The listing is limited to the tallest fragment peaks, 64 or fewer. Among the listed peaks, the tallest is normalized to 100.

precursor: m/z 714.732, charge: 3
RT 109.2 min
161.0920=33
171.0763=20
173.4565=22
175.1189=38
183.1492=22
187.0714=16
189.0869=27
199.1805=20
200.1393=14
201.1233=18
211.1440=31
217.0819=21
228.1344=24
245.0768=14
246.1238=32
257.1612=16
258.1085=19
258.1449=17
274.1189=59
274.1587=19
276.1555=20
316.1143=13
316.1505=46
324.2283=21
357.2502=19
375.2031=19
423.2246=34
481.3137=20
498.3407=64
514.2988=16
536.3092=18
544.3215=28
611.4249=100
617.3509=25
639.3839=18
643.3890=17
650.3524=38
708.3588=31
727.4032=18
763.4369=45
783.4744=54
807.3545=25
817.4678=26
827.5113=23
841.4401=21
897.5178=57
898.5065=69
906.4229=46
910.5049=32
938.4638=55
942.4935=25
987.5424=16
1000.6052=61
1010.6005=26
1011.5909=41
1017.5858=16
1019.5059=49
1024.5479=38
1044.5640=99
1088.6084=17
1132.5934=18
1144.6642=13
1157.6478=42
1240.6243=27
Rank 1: IKDYDGDVLIINGDIPLIR
Match confidence: firm, 99%
Protein's organism: Fusobacterium nucleatum; Order not shown by the fragments: I1-D7, G13-D14, P16-I18
Annotation: 175.1189 [y1], 324.2283 [IPL internal], 481.3137 [y4-NH3], 498.3407 [y4], 611.4249 [y5], 783.4744 [y7], 807.3545 [b7], 897.5178 [y8], 906.4229 [b8], 942.4935 [y17-NH3++], 1010.6005 [y9], 1019.5059 [b9], 1132.5934 [b10]
Another precursor seems to contribute: TSSENFLNLFEK, charge 2, m/z 714.85; its peaks: 189.0869 [b2], 276.1555 [y2], 423.2246 [y3], 536.3092 [y4], 650.3524 [y5], 763.4369 [y6], 910.5049 [y7], 1024.5479 [y8], 1240.6243 [y10]

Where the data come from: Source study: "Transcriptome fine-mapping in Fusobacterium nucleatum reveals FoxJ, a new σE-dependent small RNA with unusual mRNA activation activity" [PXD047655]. Source species: Fusobacterium nucleatum subsp. nucleatum ATCC 23726. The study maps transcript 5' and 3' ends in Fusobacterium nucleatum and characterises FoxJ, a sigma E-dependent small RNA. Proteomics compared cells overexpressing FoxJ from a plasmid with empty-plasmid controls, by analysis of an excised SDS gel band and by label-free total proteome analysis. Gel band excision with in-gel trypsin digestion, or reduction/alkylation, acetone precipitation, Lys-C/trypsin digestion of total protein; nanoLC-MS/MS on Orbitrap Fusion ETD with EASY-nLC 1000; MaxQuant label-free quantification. For digestion, trypsin was used. Instrument: Orbitrap Fusion; fragmentation: HCD.